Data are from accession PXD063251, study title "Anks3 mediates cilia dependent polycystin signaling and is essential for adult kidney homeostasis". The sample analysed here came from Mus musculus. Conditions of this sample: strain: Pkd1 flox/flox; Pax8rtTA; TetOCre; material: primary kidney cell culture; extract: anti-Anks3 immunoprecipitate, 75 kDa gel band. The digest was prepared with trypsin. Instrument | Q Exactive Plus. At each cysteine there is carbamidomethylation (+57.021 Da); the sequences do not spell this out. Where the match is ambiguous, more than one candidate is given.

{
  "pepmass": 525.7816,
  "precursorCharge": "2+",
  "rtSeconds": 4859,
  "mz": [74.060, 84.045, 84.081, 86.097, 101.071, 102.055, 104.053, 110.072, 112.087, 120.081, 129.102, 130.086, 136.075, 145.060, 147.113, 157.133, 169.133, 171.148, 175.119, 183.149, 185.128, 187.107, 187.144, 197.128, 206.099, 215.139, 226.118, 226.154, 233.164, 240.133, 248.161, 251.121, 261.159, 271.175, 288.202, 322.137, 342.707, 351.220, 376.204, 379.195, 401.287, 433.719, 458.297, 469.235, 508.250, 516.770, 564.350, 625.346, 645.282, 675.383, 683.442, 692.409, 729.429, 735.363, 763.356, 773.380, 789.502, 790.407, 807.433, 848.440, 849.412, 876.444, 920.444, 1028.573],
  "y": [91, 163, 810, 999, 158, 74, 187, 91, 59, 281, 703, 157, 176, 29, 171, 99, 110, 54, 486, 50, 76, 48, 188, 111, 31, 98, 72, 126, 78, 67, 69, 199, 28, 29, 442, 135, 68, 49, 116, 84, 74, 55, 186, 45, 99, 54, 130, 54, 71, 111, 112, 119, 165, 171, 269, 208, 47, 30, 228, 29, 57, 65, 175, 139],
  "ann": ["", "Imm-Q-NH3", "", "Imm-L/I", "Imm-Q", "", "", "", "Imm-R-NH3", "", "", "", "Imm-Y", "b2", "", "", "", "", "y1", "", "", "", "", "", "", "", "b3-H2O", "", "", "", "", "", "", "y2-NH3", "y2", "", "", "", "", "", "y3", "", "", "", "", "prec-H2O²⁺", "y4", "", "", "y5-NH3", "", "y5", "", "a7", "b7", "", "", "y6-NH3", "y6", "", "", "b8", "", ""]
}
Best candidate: GSVDQYLLR
Est. probability: 0.99
Precursor error: -1.8 ppm
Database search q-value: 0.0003
Protein match: E3 ubiquitin-protein ligase RNF169 (Rnf169, E9Q7F2)
Location: 678-686
Protein's organism: Mus musculus
Measured neutral mass: 1049.549 Da
Order taken from the database: G1-S2